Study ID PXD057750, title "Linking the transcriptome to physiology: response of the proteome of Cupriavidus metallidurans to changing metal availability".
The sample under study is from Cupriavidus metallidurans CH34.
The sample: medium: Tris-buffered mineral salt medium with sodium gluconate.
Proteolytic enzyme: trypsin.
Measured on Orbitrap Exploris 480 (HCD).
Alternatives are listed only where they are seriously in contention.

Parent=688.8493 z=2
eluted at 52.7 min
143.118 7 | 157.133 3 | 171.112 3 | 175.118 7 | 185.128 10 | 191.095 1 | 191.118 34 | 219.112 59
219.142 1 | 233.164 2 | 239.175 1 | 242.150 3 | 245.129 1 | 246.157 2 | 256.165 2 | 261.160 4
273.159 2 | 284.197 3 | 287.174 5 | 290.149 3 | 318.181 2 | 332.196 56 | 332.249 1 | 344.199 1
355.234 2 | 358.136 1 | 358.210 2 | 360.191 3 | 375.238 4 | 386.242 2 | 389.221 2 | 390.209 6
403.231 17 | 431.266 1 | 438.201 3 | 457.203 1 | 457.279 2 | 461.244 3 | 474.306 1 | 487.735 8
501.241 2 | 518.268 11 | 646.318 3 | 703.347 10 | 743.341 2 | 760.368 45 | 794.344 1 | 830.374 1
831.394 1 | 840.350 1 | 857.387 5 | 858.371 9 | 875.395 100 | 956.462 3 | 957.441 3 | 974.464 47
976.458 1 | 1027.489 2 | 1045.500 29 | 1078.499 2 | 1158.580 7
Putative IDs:
* AFLAVN(deam)GGQGAGSAR (confidence 0.99)
Mods: deamidation on N6
Monoisotopic mass: 1375.6844 Da
Backbone bonds with an ion: 11 of 14
From protein: Ribonucleoside-diphosphate reductase (nrdA, Q1LIR6)
Position in protein: 62-76
Organism: Cupriavidus metallidurans
Precursor neutral mass: 1375.684 Da
Annotated peaks: 143.118 [internal AV-CO], 157.133 [internal LA-CO], 171.112 [internal AV], 175.118 [y(1)], 185.128 [internal LA], 191.118 [a(2)], 219.112 [b(2)], 233.164 [internal FL-CO], 246.157 [y(2)], 261.160 [internal FL], 284.197 [internal LAV], 332.196 [b(3)], 358.136 [internal N(deam)GGQ], 375.238 [a(4)], 390.209 [y(4)], 403.231 [b(4)], 431.266 [internal FLAV], 438.201 [y(10) 2+], 461.244 [y(5)], 487.735 [y(11) 2+], 501.241 [y(6)-NH3], 518.268 [y(6)], 703.347 [y(8)], 743.341 [y(9)-NH3], 760.368 [y(9)], 857.387 [y(10)-H2O], 858.371 [y(10)-NH3], 875.395 [y(10)], 957.441 [y(11)-NH3], 974.464 [y(11)], 1027.489 [b(12)-NH3], 1045.500 [y(12)], 1158.580 [y(13)]